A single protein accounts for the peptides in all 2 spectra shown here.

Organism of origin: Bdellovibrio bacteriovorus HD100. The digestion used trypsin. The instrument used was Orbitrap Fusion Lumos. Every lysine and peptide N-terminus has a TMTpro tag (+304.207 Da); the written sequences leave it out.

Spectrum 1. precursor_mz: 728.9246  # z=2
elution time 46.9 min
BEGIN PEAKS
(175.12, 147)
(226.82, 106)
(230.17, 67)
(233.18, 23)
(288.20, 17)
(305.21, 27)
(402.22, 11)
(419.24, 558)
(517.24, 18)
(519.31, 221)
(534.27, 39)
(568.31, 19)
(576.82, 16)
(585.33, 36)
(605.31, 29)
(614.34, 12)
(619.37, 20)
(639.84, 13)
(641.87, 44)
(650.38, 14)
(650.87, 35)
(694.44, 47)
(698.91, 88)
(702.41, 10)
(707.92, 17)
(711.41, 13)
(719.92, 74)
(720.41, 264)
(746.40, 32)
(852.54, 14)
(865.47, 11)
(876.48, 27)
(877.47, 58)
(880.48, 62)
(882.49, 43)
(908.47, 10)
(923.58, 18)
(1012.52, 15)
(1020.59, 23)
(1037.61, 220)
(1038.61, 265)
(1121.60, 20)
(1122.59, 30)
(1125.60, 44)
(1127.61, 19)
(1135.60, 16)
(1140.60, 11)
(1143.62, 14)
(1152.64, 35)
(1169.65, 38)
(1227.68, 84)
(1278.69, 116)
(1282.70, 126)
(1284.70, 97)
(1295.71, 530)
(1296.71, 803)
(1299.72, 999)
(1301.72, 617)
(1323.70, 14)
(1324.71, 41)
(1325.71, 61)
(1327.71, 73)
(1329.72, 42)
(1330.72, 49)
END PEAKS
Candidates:
  DKADMLR, probability 99%
Fragment matches:
| m/z | ion |
|---|---|
| 175.12 | y1 |
| 288.20 | y2 |
| 419.24 | y3 |
| 534.27 | y4 |
| 605.31 | y5 |
| 1037.61 | y6 |
| 519.31 | y6++ |
| 852.54 | b2 |
| 923.58 | b3 |
| 1038.61 | b4 |
| 1169.65 | b5 |
| 585.33 | b5++ |
| 641.87 | b6++ |
| 402.22 | y3-NH3 |
| 517.24 | y4-NH3 |
| 719.92 | parent-H2O++ |
| 720.41 | parent-NH3++ |
| 619.37 | internal KAD |
| 305.21 | cleaved tag |

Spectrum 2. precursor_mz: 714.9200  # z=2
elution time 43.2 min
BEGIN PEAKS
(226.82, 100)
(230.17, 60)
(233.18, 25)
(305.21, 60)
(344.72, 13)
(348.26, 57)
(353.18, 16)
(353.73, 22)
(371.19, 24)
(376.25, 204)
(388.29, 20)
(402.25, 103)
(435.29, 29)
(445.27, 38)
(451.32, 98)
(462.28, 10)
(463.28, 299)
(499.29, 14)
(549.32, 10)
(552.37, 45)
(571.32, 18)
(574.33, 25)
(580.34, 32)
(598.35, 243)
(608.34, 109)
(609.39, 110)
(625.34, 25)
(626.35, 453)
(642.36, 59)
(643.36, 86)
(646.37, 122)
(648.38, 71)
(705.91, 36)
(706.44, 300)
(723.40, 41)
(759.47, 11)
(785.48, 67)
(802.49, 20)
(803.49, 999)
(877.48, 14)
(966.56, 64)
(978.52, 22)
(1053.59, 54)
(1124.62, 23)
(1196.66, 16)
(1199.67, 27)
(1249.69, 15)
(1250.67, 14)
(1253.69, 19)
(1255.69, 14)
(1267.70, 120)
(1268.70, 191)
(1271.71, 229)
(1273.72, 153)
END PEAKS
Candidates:
  ASYPPGTK, probability 99%
Fragment matches:
| m/z | ion |
|---|---|
| 451.32 | y1 |
| 552.37 | y2 |
| 609.39 | y3 |
| 706.44 | y4 |
| 353.73 | y4++ |
| 803.49 | y5 |
| 402.25 | y5++ |
| 966.56 | y6 |
| 1053.59 | y7 |
| 376.25 | b1 |
| 463.28 | b2 |
| 626.35 | b3 |
| 723.40 | b4 |
| 877.48 | b6 |
| 978.52 | b7 |
| 344.72 | y4-H2O++ |
| 785.48 | y5-H2O |
| 445.27 | b2-H2O |
| 608.34 | b3-H2O |
| 348.26 | a1 |
| 435.29 | a2 |
| 598.35 | a3 |
| 705.91 | parent-H2O++ |
| 353.18 | internal PPGT |
| 305.21 | cleaved tag |

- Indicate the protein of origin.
  Small ribosomal subunit protein bS1 (rpsA, Q6MP05).

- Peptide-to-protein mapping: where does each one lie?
  DKADMLR (121-127), ASYPPGTK (305-312).

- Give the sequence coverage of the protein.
  15 of the 595 residues, or 3%.